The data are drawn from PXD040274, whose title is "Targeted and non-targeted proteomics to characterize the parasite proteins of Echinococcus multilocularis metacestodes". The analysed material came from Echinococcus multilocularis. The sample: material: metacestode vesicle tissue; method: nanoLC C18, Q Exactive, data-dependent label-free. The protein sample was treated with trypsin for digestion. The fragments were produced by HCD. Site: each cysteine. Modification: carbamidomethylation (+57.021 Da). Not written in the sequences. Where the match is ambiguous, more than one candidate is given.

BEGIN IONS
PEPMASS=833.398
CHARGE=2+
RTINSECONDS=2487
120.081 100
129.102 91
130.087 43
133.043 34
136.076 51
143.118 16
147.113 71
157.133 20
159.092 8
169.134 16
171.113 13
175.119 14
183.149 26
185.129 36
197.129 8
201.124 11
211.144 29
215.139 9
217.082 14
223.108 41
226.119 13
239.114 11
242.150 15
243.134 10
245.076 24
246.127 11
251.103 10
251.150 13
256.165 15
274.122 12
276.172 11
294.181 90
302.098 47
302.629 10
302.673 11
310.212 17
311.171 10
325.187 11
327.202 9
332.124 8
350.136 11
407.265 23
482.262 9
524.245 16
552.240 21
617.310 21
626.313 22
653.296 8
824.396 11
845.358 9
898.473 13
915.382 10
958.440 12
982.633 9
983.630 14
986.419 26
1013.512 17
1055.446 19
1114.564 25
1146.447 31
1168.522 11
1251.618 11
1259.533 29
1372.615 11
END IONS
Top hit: DEGLHTDFACLIFK, 0.99
Modified residues: only the fixed ones | Formula: C75H112N18O23S | Calculated monoisotopic mass: 1664.7868 Da | Protein: Ribonucleoside diphosphate reductase subunit (EmuJ_000437000, A0A068Y215) | Residues: 207-220 | Species: Echinococcus multilocularis | Order taken from the database: D1-E2, D7-F8
What each peak is:
120.081	imm F
129.102	y1-H2O
130.087	y1-NH3
133.043	imm C(cam)
143.118	int. GL-CO
147.113	y1
171.113	int. GL
217.082	a2
239.114	int. HT
245.076	b2
246.127	int. CL-CO
251.150	int. LH
274.122	int. CL
276.172	y2-H2O
294.181	y2
302.098	b3
407.265	y3
524.245	a5
552.240	b5
617.310	y10-H2O^2
626.313	y10^2
824.396	precursor-H2O^2
915.382	b8
986.419	b9
1013.512	y8
1114.564	y9
1146.447	b10
1251.618	y10
1259.533	b11
1372.615	b12